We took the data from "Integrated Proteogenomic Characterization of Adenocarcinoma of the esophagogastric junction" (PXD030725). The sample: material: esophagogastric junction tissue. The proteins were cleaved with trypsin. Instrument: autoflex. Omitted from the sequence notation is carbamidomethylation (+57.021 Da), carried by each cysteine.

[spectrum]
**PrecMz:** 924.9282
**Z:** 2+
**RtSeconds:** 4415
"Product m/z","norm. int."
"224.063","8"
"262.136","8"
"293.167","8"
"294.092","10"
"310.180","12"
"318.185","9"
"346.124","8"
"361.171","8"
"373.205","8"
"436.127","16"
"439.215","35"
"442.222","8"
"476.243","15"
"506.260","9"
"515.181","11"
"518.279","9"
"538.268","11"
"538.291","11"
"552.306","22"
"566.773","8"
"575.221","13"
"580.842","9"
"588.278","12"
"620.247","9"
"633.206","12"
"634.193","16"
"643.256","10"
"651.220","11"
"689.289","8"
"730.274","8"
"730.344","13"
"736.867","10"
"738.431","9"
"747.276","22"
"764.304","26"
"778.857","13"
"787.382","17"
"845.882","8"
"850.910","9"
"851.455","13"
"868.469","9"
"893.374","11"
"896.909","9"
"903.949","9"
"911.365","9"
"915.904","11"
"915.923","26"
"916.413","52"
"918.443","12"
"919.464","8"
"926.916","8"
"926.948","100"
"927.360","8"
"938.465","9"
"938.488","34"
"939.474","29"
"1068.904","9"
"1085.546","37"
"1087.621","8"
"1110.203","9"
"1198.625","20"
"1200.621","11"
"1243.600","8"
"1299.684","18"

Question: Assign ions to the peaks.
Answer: y2 +YK at 310.180; y3 +E at 439.215; y4 +L at 552.306; y7 +DAI at 851.455; y8 +S at 938.488; y9 +F at 1085.546; y10 +L at 1198.625; y11 +T at 1299.684; y13(2+) +CN at 787.382; b4 at 436.127; b6 +NT at 651.220; b7 +L at 764.304; b8 +F at 911.365; y13-NH3(2+) at 778.857; b6-H2O at 633.206; b6-NH3 at 634.193; b7-NH3 at 747.276; b8-H2O at 893.374; precursor-H2O(2+) at 915.923; precursor-NH3(2+) at 916.413

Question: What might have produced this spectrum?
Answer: GSMCNTLFSDAILEYK (0.99)

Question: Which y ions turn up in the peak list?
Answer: y2, y3, y4, y7, y8, y9, y10, y11 and y13.

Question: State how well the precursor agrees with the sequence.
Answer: Calculation gives m/z 924.9290, hence an error of -0.8 ppm.

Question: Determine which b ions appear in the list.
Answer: b4, b6, b7 and b8.